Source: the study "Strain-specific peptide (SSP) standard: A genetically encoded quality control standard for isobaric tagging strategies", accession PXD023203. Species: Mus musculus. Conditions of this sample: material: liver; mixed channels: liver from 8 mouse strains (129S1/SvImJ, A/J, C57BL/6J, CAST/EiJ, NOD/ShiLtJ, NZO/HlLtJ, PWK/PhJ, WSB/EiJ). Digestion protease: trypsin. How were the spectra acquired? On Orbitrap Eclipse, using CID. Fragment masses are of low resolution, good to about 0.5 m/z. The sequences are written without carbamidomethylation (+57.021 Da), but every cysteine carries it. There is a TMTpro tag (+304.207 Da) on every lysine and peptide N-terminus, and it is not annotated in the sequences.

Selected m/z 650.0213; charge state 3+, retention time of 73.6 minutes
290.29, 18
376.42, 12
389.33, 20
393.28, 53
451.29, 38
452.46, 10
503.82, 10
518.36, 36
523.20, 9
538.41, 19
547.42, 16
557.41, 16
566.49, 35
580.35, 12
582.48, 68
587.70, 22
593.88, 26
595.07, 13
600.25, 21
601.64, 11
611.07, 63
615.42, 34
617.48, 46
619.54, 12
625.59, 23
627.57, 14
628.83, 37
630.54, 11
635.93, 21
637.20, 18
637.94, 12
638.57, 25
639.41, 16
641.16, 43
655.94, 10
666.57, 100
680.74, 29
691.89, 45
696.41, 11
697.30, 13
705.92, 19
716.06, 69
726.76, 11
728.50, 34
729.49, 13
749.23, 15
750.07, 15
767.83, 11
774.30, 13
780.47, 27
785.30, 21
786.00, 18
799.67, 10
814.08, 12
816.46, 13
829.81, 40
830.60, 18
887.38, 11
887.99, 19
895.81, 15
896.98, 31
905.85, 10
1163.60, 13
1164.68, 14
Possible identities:
#1 APAAIGPYSQAVQ[+0.9840]VDR	99%
Monoisotopic mass: 1947.0386 Da; Bonds covered: 11 of 15; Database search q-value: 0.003; Protein match: 2-iminobutanoate/2-iminopropanoate deaminase (Rida, P52760); Protein positions: 14-29; Taxon: Mus musculus
Explained peaks: 290.29 = y2 | 376.42 = b1 | 389.33 = y3 | 518.36 = y4 | 523.20 = b8++ | 582.48 = y10++ | 611.07 = y11++ | 615.42 = b4 | 617.48 = y5 | 666.57 = b11++ | 716.06 = b12++ | 728.50 = b5 | 729.49 = b5 M+1 | 780.47 = b13++ | 816.46 = y7 | 829.81 = b14++ | 887.38 = b15++ | 1163.60 = y10